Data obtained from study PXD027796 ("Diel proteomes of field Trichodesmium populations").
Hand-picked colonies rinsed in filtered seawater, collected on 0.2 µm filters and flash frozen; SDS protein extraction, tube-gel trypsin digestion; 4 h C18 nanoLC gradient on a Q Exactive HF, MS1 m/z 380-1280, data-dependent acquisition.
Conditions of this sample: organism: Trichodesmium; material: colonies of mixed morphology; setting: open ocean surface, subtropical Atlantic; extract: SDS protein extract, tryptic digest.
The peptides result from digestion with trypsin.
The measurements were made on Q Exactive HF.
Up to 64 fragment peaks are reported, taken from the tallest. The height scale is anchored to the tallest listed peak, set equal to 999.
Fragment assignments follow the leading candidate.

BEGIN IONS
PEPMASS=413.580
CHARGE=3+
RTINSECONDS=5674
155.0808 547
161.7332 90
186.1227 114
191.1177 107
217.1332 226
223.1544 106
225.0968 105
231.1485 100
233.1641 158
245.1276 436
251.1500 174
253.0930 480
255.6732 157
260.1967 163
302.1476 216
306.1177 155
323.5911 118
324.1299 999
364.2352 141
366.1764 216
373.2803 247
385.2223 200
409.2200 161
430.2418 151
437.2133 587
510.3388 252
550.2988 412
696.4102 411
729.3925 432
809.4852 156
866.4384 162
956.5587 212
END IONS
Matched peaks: {"260.1967": "y2 +LK", "373.2803": "y3 +L", "510.3388": "y4 +H", "255.6732": "y4(2+)", "696.4102": "y6 +AD", "809.4852": "y7 +I", "956.5587": "y8 +F", "186.1227": "b2 +KG", "430.2418": "b4 +PF", "729.3925": "b7 +IAD", "302.1476": "GPF internal", "324.1299": "ADH internal", "364.2352": "HLL internal", "366.1764": "DHL internal", "437.2133": "IADH internal"}
Candidate sequences:
1. KGPFIADHLLK, 99%
Mods: none
Neutral mass: 1237.718 Da
Order not shown by the fragments: K1-G2, A6-D7, L10-K11